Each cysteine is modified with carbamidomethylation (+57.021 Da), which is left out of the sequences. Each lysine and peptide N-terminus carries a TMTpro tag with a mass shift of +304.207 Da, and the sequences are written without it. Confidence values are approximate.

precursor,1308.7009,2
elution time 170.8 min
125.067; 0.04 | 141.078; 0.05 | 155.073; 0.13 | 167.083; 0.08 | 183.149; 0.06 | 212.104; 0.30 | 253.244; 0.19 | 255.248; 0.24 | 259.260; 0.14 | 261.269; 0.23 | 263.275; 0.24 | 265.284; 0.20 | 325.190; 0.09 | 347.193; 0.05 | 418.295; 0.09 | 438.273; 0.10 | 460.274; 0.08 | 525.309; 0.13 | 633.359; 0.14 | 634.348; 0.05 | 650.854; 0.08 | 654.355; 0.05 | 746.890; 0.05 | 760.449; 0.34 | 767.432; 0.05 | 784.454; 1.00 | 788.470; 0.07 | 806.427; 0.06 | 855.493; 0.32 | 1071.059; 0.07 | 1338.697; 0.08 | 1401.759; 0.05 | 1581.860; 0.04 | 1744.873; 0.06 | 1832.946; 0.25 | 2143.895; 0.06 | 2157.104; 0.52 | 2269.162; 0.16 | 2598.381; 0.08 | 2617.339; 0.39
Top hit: LNVEPDGTGLTCSLAPNIISQL (confidence 90%)
Molecular formula: C107[13C]7H191N27[15N]2O38S
Calculated mass: 2615.3801 Da
Mass error: +2.7 ppm
Explained intensity: 50%
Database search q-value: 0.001
Explained peaks:
* 212.104 = PN internal
* 347.193 = y3
* 418.295 = b1
* 438.273 = PNII internal
* 460.274 = y4
* 760.449 = b4
* 767.432 = y7-NH3
* 784.454 = y7
* 855.493 = y8
* 1401.759 = b11
* 1744.873 = b14-NH3
* 1832.946 = b15
* 2157.104 = b18

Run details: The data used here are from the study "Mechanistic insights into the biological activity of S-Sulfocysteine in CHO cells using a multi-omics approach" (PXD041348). The specimen is from Cricetulus griseus. Conditions of this sample: run type: fraction series; strain: CHO-K1 GS; material: cells; extract: tryptic peptides, high pH reversed-phase fraction; fraction: fraction 3. Enzyme: trypsin. Run on timsTOF Pro.